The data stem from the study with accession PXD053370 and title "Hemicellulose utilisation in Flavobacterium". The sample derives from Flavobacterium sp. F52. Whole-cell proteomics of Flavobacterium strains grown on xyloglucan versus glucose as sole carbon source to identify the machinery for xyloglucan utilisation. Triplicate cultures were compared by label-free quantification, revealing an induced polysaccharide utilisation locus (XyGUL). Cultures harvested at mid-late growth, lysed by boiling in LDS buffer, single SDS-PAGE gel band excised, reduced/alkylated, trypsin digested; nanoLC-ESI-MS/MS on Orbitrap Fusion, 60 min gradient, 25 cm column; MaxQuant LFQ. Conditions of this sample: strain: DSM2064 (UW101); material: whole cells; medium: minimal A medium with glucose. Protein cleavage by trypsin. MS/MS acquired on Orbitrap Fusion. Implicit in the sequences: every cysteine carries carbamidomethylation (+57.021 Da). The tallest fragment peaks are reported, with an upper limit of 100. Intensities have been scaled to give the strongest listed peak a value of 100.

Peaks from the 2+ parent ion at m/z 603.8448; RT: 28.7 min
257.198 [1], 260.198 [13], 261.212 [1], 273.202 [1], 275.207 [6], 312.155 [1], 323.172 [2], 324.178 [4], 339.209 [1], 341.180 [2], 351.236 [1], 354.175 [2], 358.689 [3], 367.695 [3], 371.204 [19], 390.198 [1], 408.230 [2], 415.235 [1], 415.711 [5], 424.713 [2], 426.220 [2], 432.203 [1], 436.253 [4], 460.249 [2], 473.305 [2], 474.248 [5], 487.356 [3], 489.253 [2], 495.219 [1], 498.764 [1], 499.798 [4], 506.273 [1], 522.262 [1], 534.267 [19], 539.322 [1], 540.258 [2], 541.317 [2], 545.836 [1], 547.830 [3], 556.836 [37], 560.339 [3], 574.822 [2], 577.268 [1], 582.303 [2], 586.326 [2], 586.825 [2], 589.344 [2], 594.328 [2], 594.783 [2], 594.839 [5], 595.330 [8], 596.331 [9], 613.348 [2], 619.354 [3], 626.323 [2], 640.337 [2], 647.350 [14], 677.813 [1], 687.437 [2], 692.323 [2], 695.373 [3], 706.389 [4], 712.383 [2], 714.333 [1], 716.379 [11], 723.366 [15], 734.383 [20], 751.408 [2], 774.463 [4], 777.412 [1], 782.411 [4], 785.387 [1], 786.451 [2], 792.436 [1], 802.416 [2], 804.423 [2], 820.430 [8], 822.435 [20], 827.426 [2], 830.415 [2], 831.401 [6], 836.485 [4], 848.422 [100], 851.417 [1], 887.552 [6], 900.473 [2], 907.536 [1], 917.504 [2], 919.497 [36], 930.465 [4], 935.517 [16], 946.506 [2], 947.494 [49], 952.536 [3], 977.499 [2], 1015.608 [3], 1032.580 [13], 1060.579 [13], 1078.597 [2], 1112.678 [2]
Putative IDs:
#1 RVDYLSNVLK (0.99)
PTMs: none
Molecular formula: C54H91N15O16
Share of listed intensity explained: 62%
Order not shown by the fragments: R1-D3
Fragment ions:
- 260.198: y2
- 324.178: b5²⁺
- 354.175: b3-NH3
- 358.689: b6-H2O²⁺
- 367.695: b6²⁺
- 371.204: b3
- 415.711: b7-H2O²⁺
- 424.713: b7²⁺
- 473.305: y4
- 474.248: b8²⁺
- 506.273: a4
- 534.267: b4
- 560.339: y5
- 594.839: p-H2O²⁺
- 595.330: p-NH3²⁺
- 619.354: a5
- 647.350: b5
- 706.389: a6
- 716.379: b6-H2O
- 734.383: b6
- 820.430: a7
- 830.415: b7-H2O
- 831.401: b7-NH3
- 836.485: y7
- 848.422: b7
- 919.497: a8
- 930.465: b8-NH3
- 947.494: b8
- 1032.580: y9-H2O
- 1060.579: b9